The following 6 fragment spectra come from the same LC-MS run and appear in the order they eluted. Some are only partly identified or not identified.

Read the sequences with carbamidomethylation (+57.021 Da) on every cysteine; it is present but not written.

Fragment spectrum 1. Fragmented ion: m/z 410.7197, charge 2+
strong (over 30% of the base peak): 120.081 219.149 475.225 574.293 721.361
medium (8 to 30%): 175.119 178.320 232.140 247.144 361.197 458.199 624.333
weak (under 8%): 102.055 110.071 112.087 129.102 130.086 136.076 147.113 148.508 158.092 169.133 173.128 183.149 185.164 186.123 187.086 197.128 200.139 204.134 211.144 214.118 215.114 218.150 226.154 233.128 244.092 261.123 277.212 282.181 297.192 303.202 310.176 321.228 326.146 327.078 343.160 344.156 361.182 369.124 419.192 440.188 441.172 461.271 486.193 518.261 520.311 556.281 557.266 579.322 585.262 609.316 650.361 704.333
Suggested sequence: VFEVNGR
Conf.: 0.20
Competing matches: VFVENGR [0.05]
The order of two neighbouring residues is in doubt.
Ion assignments (top candidate):
102.06	imm E
112.09	imm R-NH3
120.08	imm F
158.09	y1-NH3
175.12	y1
186.12	int. VN-CO
214.12	int. VN
215.11	y2-NH3
219.15	a2
232.14	y2
247.14	b2
343.16	int. EVN
361.18	y6++
556.28	y5-H2O
557.27	y5-NH3
574.29	y5
704.33	y6-NH3
721.36	y6

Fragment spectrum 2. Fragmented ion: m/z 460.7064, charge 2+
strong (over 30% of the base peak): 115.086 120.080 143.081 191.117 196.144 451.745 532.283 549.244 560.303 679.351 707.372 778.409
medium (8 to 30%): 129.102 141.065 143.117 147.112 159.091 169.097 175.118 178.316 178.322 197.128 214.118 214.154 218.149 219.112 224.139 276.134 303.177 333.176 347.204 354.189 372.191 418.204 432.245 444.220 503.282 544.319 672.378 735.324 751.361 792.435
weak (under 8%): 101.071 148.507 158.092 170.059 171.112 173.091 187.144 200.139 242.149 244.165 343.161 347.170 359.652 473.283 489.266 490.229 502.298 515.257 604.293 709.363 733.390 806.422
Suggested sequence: GGAWMDGAR
Conf.: 0.90
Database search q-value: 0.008
Ion assignments:
158.09	a3
159.09	imm W
175.12	y1
303.18	y3
359.65	y6-NH3++
418.20	y4
549.24	y5
735.32	y6
Likely co-fragmented peptide: AAAFGAVDAK (2+, m/z 460.75): b2 143.08, y1 147.11, b3 214.12, y2 218.15, y3 333.18, y4 432.25, y5 503.28, y6 560.30, y7 707.37, y8 778.41

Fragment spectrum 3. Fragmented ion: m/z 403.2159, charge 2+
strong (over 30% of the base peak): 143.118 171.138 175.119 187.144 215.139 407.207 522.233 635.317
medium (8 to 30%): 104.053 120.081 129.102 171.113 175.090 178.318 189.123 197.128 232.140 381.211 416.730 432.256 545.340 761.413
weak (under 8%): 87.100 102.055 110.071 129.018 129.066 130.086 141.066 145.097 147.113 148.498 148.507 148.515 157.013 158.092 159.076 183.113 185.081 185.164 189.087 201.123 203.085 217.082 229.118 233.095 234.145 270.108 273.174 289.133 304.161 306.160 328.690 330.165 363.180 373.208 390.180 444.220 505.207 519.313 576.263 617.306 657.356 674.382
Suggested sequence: AVLDTMR
Conf.: 0.90
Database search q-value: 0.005
Ion assignments:
104.05	imm M
143.12	a2
158.09	y1-NH3
171.11	b2
175.12	y1
189.09	int. DT-CO
201.12	int. LD-CO
217.08	int. DT
229.12	int. LD
233.10	int. TM
289.13	y2-NH3
306.16	y2
330.17	int. LDT
381.21	b4-H2O
390.18	y3-NH3
407.21	y3
505.21	y4-NH3
522.23	y4
617.31	y5-H2O
635.32	y5
Likely co-fragmented peptide: ELMASEIKER (3+, m/z 402.54): y2 304.16, y3 432.26, y4 545.34, y5 674.38, y6 761.41

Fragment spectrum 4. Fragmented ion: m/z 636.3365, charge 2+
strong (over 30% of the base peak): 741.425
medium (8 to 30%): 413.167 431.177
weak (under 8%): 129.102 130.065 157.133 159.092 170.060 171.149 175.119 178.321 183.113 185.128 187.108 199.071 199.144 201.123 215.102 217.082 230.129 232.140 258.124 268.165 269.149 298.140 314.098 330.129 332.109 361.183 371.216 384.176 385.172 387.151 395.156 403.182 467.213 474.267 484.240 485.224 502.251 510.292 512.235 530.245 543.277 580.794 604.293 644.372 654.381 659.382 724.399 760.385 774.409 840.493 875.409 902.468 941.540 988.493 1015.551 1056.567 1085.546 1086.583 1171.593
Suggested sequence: unassigned
Several fragments fit a peptide of similar m/z: VDDTVPGILEGR (2+, m/z 635.84): y1 175.12, b2 215.10, y2 232.14, b3 330.13, y3 361.18, b4 431.18, y4 474.27, b5 530.25, y6 644.37, y7 741.43, y8 840.49, y9 941.54, y10 1056.57, y11 1171.59

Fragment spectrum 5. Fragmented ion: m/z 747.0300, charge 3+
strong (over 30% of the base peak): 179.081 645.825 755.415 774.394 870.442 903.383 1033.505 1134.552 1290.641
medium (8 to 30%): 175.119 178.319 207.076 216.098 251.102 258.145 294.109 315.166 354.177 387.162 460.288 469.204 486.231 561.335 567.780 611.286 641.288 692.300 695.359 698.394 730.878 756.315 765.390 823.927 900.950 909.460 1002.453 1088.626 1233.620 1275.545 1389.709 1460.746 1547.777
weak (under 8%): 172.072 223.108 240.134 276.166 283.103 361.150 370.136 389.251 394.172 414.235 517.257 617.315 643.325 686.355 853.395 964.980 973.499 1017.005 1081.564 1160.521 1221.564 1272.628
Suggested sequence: unassigned

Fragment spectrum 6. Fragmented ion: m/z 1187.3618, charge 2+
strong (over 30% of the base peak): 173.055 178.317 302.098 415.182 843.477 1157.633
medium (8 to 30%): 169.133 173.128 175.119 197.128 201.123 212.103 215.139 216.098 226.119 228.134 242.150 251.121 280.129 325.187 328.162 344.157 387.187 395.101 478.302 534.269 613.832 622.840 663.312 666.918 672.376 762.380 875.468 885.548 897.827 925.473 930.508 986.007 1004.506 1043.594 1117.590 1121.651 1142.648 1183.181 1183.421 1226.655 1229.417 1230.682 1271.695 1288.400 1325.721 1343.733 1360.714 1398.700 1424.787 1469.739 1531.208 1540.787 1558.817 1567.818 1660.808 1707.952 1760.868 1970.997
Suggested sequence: no peptide assigned

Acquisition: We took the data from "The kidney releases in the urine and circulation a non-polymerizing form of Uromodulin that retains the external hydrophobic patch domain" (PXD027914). Recorded for this sample: organism: Homo sapiens; method: Orbitrap Fusion Lumos, trypsin digest, EThcD. Digest: trypsin. Frag. method: HCD.